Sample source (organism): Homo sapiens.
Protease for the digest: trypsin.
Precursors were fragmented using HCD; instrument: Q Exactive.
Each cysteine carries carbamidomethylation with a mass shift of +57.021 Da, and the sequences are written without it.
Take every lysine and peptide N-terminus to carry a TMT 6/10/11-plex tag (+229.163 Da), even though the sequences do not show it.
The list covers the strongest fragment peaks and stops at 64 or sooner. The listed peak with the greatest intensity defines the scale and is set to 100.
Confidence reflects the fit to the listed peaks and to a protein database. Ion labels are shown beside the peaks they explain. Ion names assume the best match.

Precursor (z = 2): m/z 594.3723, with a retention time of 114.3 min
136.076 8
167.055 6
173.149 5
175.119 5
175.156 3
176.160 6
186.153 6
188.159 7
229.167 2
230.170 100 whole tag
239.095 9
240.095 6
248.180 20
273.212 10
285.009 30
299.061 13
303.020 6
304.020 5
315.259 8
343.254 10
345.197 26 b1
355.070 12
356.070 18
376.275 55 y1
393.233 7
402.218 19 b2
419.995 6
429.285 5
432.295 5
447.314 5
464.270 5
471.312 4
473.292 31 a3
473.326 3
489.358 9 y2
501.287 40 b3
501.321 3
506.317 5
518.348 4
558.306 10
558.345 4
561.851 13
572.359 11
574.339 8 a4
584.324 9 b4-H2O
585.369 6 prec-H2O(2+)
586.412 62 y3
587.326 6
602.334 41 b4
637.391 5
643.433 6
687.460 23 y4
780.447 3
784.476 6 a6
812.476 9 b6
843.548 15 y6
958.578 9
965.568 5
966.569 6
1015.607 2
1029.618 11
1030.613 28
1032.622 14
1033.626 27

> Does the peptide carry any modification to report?
Negative.

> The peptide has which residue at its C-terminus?
Lysine (K).

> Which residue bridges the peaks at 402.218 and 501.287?
It works out to 99.069, which fits valine (V) (residue mass 99.068).

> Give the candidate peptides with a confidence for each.
DGVTPIK, probability 99%

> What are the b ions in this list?
b1, b2, b3, b4 and b6.

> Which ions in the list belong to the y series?
y1, y2, y3, y4 and y6.

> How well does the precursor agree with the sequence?
By calculation the m/z is 594.3736, which means an error of -2.2 ppm.

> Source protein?
Caspase-7 (CASP7, P55210), residues 154 to 160.